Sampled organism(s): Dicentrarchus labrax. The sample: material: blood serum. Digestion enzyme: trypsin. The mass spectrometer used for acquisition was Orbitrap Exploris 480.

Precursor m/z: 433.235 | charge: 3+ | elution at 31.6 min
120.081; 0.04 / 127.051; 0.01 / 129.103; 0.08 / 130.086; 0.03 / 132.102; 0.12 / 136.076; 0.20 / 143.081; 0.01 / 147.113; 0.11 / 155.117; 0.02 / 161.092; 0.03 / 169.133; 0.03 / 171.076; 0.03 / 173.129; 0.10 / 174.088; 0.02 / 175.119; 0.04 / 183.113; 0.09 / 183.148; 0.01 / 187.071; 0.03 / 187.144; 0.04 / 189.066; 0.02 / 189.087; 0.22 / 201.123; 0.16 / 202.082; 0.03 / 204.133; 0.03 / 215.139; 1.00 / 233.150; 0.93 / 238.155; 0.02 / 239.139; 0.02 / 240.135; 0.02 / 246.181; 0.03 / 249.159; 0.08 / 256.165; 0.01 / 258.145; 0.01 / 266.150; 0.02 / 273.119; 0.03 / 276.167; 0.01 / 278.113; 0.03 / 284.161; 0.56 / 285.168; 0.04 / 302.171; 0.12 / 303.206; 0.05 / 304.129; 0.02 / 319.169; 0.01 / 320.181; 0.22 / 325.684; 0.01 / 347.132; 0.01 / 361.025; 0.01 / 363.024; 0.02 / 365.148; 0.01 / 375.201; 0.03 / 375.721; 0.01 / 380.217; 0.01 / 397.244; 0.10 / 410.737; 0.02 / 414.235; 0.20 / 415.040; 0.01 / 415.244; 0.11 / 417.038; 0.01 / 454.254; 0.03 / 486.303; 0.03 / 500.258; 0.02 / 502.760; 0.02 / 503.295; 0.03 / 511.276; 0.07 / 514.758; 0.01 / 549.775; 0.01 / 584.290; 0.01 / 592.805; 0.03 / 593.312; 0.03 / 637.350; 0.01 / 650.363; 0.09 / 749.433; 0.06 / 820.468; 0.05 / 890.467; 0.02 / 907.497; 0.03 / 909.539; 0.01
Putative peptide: LYNSAVFKAER (confidence 0.90)
Modified residues: none
Formula: C59H92N16O17
Theoretical neutral mass: 1296.6826 Da
Backbone bonds with an ion: 9 of 10
Source protein: Uncharacterized protein (LOC127362983, A0A8C4DQW5)
Residues: 44-54
Species: Dicentrarchus labrax
Precursor neutral mass: 1296.683 Da
Labelled peaks: 136.076: imm(Y) | 650.363: y5 | 249.159: a2 | 511.276: y9++ | 749.433: y6 | 820.468: y7 | 175.119: y1 | 120.081: imm(F) | 593.312: y10++ isotope | 503.295: y4 | 592.805: y10++ | 907.497: y8 | 454.254: y8++ | 375.201: y3 | 410.737: y7++ | 502.760: y9-NH3++ | 890.467: y8-NH3 | 584.290: y10-NH3++ | 325.684: y5++